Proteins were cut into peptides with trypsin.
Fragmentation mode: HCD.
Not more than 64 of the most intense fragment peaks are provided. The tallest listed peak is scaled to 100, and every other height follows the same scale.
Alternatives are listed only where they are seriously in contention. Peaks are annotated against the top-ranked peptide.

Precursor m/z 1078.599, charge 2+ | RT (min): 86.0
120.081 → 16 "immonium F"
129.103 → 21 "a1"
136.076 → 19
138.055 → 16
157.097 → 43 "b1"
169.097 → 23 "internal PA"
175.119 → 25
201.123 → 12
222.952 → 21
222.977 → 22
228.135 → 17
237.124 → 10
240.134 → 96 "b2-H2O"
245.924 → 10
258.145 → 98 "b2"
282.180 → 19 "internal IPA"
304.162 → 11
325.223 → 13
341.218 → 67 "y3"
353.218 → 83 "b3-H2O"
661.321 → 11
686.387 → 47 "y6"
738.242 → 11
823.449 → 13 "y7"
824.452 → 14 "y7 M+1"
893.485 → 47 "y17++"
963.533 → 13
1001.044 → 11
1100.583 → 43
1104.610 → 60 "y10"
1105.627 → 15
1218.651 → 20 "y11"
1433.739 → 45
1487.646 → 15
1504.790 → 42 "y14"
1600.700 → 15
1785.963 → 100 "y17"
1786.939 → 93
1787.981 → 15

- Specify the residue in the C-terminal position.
  It is lysine (K).

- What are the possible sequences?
  (+43.01)-ITIPALASQNPAIHPFTPPK
Probability: 0.99